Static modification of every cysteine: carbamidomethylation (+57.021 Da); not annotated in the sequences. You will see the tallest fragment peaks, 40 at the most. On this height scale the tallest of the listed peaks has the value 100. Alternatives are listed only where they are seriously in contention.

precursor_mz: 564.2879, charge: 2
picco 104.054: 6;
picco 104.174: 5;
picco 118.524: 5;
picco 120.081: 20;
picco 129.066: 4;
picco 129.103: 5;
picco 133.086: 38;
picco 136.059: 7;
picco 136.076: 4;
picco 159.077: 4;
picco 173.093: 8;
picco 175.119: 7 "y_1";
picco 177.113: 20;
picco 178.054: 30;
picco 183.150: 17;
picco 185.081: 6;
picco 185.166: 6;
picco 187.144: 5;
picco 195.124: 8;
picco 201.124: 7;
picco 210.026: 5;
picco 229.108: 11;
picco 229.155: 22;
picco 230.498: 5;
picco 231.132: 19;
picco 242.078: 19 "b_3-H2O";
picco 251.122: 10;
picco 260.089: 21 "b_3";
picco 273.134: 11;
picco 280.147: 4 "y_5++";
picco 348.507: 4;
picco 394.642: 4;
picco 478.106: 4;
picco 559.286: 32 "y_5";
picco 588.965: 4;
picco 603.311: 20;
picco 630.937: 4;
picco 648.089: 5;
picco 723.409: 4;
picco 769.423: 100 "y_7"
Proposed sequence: DGSVPLPESAR
Match probability: 90%
Elemental formula: C47H78N14O18 | Monoisotopic mass: 1126.5619 Da | Error: -0.5 ppm | Bonds covered: 4 of 10 | From protein: BTB/POZ domain-containing adapter for CUL3-mediated RhoA degradation protein 1 (Kctd13, Q8BGV7) | Residues: 102-112 | Measured neutral mass: 1126.561 Da | Residues the ladder does not order: D1-S3, P5-L6, P7-A10

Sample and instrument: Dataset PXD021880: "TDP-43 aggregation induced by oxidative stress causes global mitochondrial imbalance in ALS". The sample analysed here came from Mus musculus. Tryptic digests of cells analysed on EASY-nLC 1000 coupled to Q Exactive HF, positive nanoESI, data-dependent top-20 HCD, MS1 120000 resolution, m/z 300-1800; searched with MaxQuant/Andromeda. Cleaved with trypsin. Acquisition instrument: Q Exactive HF. Fragment peaks have been charge-reduced to 1+ wherever their charge could be determined.